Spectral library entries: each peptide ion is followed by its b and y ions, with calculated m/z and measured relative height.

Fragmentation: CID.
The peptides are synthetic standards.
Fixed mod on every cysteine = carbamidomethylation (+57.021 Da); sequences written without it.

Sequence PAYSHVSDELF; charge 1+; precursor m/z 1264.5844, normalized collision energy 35
556.25 80 b5+
655.32 300 b6+
742.35 50 b7+
846.40 80 y7+
857.38 220 b8+
933.43 50 y8+
986.42 410 b9+
1096.49 70 y9+
1099.51 999 b10+
1167.53 10 y10+

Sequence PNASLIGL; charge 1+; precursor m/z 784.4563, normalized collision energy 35
283.14 150 b3+
370.17 70 b4+
483.26 360 b5+
502.32 20 y5+
573.36 20 y6+
596.34 999 b6+
653.36 170 b7+

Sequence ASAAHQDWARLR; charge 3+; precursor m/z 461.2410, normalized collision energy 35
159.08 40 b2+
175.12 30 y1+
219.61 20 b5++
230.11 60 b3+
258.17 10 y4++
283.64 10 b6++
288.20 20 y2+
301.15 30 b4+
351.21 999 y5++
408.73 859 y6++
434.19 70 b8++
438.21 819 b5+
444.30 90 y3+
472.76 150 y7++
515.34 20 y4+
541.29 589 y8++
547.76 30 b10++
566.27 50 b6+
576.80 380 y9++
604.30 50 b11++
612.32 879 y10++
655.84 250 y11++
681.30 220 b7+
701.42 40 y5+

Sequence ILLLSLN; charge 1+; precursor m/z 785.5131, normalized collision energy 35
227.18 30 b2+
246.14 10 y2+
333.18 10 y3+
340.26 170 b3+
446.26 110 y4+
453.34 210 b4+
540.38 450 b5+
559.34 120 y5+
653.46 999 b6+

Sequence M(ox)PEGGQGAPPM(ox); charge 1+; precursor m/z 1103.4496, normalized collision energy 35
360.16 539 y3+
374.14 10 b3+
431.20 20 y4+
616.24 80 b6+
673.30 40 y7+
730.32 80 y8+
744.30 999 b8+
841.35 50 b9+
859.36 30 y9+
938.40 20 b10+
956.41 10 y10+

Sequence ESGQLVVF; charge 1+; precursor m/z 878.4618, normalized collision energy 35
402.16 30 b4+
477.31 10 y4+
515.25 80 b5+
614.31 699 b6+
662.39 10 y6+
713.38 999 b7+

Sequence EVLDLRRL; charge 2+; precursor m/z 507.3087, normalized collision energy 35
229.12 108 b2+
279.20 999 y4++
288.20 61 y2+
336.71 108 y5++
393.25 138 y6++
441.76 938 b7++
442.79 599 y7++
444.30 61 y3+
457.23 92 b4+
557.39 169 y4+
672.42 31 y5+
726.41 46 b6+

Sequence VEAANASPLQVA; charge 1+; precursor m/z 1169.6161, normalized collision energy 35
527.32 250 y5+
556.27 10 b6+
614.35 100 y6+
643.30 40 b7+
685.39 10 y7+
799.43 30 y8+
853.44 50 b9+
870.47 50 y9+
981.50 250 b10+
1080.57 999 b11+

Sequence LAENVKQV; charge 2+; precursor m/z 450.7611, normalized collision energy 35
185.13 529 b2+
246.14 170 y2+
314.17 320 b3+
328.19 10 b6++
358.70 120 y6++
374.24 579 y3+
392.22 789 b7++
394.22 50 y7++
428.21 490 b4+
473.31 160 y4+
527.28 450 b5+
587.35 410 y5+
655.38 360 b6+
716.39 999 y6+
783.44 480 b7+
787.43 200 y7+

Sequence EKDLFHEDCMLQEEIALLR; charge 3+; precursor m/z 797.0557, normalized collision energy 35
258.14 20 b2+
288.20 130 y2+
357.73 10 y6++
373.17 30 b3+
385.70 20 b6++
401.29 250 y3+
450.22 30 b7++
472.32 619 y4+
486.26 70 b4+
507.73 40 b8++
542.82 30 y9++
585.41 509 y5+
587.75 70 b9++
608.34 40 y10++
633.32 70 b5+
653.27 150 b10++
688.36 120 y11++
709.81 420 b11++
714.45 659 y6+
745.87 30 y12++
770.38 180 b6+
773.84 719 b12++
810.39 20 y13++
838.36 519 b13++
843.49 999 y7+
878.92 500 y14++
899.43 70 b7+
902.88 250 b14++
952.46 180 y15++
959.42 410 b15++
971.55 839 y8+
994.94 320 b16++
1009.00 120 y16++
1014.45 120 b8+
1051.48 290 b17++
1066.51 370 y17++
1084.64 230 y9+
1108.02 250 b18++
1130.56 10 y18++
1174.48 40 b9+
1215.68 60 y10+
1305.52 60 b10+
1375.71 30 y11+
1418.61 130 b11+
1490.73 20 y12+

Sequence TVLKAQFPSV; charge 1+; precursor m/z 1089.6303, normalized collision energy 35
442.30 30 b4+
449.24 20 y4+
513.34 90 b5+
641.40 160 b6+
648.34 30 y6+
776.43 100 y7+
788.47 999 b7+
885.52 50 b8+
889.51 110 y8+
972.55 110 b9+